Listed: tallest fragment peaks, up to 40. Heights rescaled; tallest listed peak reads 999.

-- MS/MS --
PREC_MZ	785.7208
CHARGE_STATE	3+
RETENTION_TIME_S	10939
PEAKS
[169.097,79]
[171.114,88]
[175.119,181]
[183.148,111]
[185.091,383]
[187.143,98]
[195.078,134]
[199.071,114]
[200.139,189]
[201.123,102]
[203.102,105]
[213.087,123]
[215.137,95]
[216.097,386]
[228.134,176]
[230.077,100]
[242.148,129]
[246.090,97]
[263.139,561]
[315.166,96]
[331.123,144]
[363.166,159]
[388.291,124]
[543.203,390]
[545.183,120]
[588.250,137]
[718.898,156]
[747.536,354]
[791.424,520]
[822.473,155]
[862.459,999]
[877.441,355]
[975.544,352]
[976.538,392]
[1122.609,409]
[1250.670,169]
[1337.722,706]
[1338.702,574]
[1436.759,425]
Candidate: ETTNDMNIVSQFLANSSDLKK
How sure: 0.90
Modified residues: none
Monoisotopic mass: 2354.1424 Da
Error: -0.8 ppm
Intensity explained: 50%
Cleavages seen: 7 of 20
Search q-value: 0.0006
Measured neutral mass: 2354.141 Da
Order not fixed by the main ion series: E1-I8, V9-S10, N15-D18, L19-K21
Explained peaks: 862.46 y8; 791.42 y7; 1436.76 y13; 1122.61 y10; 543.20 b5-H2O; 216.10 int(TN); 975.54 y9; 200.14 int(NI-CO); 228.13 int(NI); 1250.67 y11; 363.17 int(SQF); 331.12 int(TND); 388.29 y3; 213.09 b2-H2O; 203.10 a2; 230.08 int(ND); 246.09 int(MN); 315.17 int(VSQ)

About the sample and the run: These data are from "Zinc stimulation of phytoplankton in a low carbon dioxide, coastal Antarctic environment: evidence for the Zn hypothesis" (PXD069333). Sample conditions: organism: marine phytoplankton community (marine metagenome); material: seawater particulate biomass on GFF filter; setting: coastal Antarctic surface ocean, shipboard incubation; treatment: zinc. The sample was digested using trypsin. Source instrument: Orbitrap Fusion.